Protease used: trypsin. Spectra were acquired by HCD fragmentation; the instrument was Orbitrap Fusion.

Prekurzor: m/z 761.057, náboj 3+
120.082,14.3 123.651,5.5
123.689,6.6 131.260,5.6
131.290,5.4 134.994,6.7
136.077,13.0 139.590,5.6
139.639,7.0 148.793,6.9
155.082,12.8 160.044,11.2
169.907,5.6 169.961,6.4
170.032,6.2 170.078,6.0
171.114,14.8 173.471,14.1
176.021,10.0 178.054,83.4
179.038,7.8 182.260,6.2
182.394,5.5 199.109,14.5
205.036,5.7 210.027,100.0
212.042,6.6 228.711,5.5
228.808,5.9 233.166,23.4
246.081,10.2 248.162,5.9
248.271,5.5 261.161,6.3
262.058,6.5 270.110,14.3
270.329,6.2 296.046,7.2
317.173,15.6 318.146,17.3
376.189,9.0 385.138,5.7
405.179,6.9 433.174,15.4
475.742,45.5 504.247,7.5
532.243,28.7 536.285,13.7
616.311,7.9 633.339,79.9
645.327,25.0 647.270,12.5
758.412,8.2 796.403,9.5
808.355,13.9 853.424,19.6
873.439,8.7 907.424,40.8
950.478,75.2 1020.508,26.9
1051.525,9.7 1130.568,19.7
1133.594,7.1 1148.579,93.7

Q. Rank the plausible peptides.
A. FIDPGDYVIIPTPGYPPYTR
Chance of being right: 0.99
Other candidates: none in contention

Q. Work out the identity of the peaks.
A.
Imm-F: 120.082
Imm-Y: 136.077
int PG: 155.082
int PT-CO: 171.114
int PT: 199.109
a2: 233.166
b2: 261.161
int DPG: 270.110
y5++: 317.173
int PGY: 318.146
b3: 376.189
int DPGD: 385.138
int PGDY: 433.174
y8++: 475.742
int PGDYV: 532.243
y4: 536.285
y5-NH3: 616.311
y5: 633.339
int PGDYVI: 645.327
y6: 796.403
b7: 808.355
y7: 853.424
b8: 907.424
y8: 950.478
b9: 1020.508
y9: 1051.525
y10-H2O: 1130.568
b10: 1133.594
y10: 1148.579

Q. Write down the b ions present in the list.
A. b2, b3, b7, b8, b9 and b10.

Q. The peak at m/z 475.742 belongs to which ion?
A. That peak, m/z 475.742, is y8++: the last 8 residues (PGYPPYTR), charge 2+.

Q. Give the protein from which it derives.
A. LL-diaminopimelate aminotransferase (dapC, Q1Q3U7, Kuenenia stuttgartiensis), residues 114 to 133.